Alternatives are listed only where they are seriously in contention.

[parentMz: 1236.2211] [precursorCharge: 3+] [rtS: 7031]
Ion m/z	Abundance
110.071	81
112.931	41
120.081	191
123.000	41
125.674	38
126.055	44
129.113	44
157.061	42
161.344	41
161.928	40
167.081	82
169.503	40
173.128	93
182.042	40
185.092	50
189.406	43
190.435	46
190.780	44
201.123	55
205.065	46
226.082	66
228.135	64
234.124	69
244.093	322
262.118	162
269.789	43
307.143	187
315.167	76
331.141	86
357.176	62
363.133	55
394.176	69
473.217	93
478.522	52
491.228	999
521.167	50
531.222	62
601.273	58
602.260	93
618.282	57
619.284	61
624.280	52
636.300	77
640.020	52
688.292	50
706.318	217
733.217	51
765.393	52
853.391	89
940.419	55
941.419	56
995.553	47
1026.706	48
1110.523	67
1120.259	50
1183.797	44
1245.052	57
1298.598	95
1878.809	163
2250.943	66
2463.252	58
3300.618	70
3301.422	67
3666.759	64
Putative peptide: SSSLNFSFPSLPTMGQM[Oxidation]PGHSSDTSGLSFSQPSC[Carbamidomethyl]K [45%]; alternatively SSSLNFSFPSLPTM[Oxidation]GQMPGHSSDTSGLSFSQPSC[Carbamidomethyl]K [45%]
Too few site-determining ions to place the modification firmly.
From protein: Cyclin-T1 (CCNT1, O60563)
Location: 597-631
Taxon: Homo sapiens
Neutral mass: 3705.641 Da
Fragment annotation, assuming the first: 110.071 [imm(H)] | 120.081 [imm(F)] | 157.061 [b_2-18] | 167.081 [PS-18 internal] | 173.128 [SL-28 internal] | 185.092 [PS internal] | 201.123 [SL internal] | 228.135 [LN internal] | 234.124 [NF-28 internal] | 244.093 [b_3-18] | 262.118 [NF internal] | 307.143 [y_2] | 315.167 [SLN internal] | 357.176 [b_4-18] | 394.176 [y_3] | 473.217 [y_4-18] | 491.228 [y_4] | 601.273 [y_5-18] | 602.260 [y_5-17] | 618.282 [b_6-18] | 619.284 [y_5] | 636.300 [b_6] | 706.318 [y_6] | 853.391 [y_7] | 940.419 [y_8] | 941.419 [y_8 isotope] | 1110.523 [y_10] | 1298.598 [y_12] | 1878.809 [y_18]

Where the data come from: Source organism: Homo sapiens. Conditions of this sample: material: cells; method: Q Exactive LC-MS/MS. These are HCD spectra.